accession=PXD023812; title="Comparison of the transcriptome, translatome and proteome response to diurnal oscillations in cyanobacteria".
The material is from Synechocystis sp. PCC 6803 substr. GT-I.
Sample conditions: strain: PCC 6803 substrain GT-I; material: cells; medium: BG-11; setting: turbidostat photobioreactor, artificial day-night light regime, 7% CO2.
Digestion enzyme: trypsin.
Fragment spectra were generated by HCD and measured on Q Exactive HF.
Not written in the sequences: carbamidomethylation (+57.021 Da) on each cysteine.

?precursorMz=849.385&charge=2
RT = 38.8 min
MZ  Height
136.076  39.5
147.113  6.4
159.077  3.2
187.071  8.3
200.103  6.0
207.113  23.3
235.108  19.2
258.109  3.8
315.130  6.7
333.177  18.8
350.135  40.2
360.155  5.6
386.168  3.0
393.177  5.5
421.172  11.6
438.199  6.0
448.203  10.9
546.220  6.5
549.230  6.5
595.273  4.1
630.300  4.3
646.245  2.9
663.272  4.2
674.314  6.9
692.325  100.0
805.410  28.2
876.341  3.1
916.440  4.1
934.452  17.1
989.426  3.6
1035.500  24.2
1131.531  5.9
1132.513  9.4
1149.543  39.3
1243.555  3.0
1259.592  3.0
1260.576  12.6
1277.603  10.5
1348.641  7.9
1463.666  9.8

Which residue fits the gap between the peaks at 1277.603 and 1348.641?
The gap is 71.038, which matches alanine (A), residue mass 71.037.

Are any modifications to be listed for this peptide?
The answer is no.

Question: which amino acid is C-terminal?
K, that is, lysine.

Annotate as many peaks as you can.
* 136.076 = imm(Y)
* 147.113 = y1
* 159.077 = internal AD-CO
* 187.071 = internal AD
* 200.103 = internal AQ
* 207.113 = a2
* 235.108 = b2
* 258.109 = internal ADA
* 315.130 = internal DAQ
* 333.177 = y3
* 350.135 = b3
* 360.155 = internal PFD
* 386.168 = internal ADAQ
* 393.177 = a4
* 421.172 = b4
* 448.203 = y4
* 546.220 = internal PFDGE
* 549.230 = b5
* 595.273 = y5
* 630.300 = y11-H2O++
* 646.245 = b6-NH3
* 663.272 = b6
* 674.314 = y6-H2O
* 692.325 = y6
* 805.410 = y7
* 876.341 = b8-NH3
* 916.440 = y8-H2O
* 934.452 = y8
* 989.426 = b9-NH3
* 1035.500 = y9
* 1131.531 = y10-H2O
* 1132.513 = y10-NH3
* 1149.543 = y10
* 1259.592 = y11-H2O
* 1260.576 = y11-NH3
* 1277.603 = y11
* 1348.641 = y12
* 1463.666 = y13

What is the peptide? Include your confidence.
YADAQNTELPFDGEK
Estimated probability: 99%

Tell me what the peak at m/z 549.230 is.
m/z 549.230 = b5; the first 5 residues (YADAQ), charge 1+.

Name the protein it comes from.
Leucine--tRNA ligase (leuS, P73274), residues 510 to 524.